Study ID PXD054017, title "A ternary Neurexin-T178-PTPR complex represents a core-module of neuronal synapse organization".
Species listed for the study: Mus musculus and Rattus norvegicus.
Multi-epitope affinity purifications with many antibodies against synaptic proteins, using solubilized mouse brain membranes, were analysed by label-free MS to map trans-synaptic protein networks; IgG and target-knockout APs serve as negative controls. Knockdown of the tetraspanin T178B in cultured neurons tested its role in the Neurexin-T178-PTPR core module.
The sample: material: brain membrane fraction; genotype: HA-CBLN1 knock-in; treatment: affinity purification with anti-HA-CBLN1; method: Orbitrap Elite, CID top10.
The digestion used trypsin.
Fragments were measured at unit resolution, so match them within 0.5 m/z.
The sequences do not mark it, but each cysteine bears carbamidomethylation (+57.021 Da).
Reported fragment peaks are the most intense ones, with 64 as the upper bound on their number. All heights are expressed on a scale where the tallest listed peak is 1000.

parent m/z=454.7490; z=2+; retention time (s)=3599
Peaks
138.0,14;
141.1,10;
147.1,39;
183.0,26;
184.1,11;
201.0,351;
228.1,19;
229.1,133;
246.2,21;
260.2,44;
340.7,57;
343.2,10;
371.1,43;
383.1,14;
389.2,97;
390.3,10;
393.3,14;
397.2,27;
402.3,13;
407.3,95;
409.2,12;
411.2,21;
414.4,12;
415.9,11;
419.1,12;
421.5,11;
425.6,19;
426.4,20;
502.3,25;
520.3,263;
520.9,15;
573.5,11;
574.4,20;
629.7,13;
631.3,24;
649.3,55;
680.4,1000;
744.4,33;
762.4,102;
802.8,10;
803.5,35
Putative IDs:
1. DLCLFIK (high)
Modified residues: only the fixed ones | Molecular formula: C42H69N9O11S | Error: -0.3 ppm | Bond coverage: 6 of 6 | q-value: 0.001 | Protein's organism: Mus musculus | Cleavage: one end was not made by the enzyme
Annotated peaks: y1 (147.1), y2 (260.2), y3 (407.3), y4 (520.3), y5 (680.4), y5²⁺ (340.7), y6²⁺ (397.2), b2 (229.1), b3 (389.2), b4 (502.3), b5 (649.3), b6 (762.4), b3-H2O (371.1), b5-H2O (631.3), b6-H2O (744.4), a2 (201.0)